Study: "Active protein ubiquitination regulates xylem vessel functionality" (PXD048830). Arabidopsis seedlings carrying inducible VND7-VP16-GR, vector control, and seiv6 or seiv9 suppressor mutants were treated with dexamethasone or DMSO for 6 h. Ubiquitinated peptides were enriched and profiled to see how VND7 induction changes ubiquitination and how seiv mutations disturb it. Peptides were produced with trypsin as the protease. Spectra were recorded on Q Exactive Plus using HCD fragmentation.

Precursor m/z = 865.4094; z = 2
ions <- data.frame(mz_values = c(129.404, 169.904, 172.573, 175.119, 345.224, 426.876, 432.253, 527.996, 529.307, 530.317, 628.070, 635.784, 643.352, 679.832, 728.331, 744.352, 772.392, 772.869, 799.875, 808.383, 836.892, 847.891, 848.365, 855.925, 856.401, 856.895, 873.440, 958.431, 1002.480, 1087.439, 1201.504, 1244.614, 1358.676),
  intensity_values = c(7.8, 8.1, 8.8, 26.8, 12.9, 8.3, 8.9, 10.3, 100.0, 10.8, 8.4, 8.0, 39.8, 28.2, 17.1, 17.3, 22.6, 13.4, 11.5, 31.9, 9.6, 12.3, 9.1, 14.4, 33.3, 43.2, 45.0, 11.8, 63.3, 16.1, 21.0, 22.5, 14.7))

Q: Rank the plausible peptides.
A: GGAGENK[+114.0429]ETENPSGIR, probability 0.99

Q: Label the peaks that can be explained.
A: 175.119 -> y1+, 345.224 -> y3+, 432.253 -> y4+, 529.307 -> y5+, 643.352 -> y6+, 772.392 -> y7+, 873.440 -> y8+, 1002.480 -> y9+, 1244.614 -> y10+, 1358.676 -> y11+, 679.832 -> y11++, 744.352 -> y12++, 772.869 -> y13++, 808.383 -> y14++, 836.892 -> y15++, 728.331 -> b7+, 958.431 -> b9+, 1201.504 -> b11+, 799.875 -> y14-NH3++, 856.401 -> p-H2O++, 856.895 -> p-NH3++

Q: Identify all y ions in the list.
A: y1, y3, y4, y5, y6, y7, y8, y9, y10, y11, y12, y13, y14 and y15.

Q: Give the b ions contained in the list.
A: b7, b9 and b11.

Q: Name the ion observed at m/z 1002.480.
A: Peak at m/z 1002.480, assigned y9+: the last 9 residues (ETENPSGIR), charge 1+.

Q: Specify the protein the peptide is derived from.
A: Plant UBX domain-containing protein 5 (PUX5, Q7Y175), residues 109 to 124.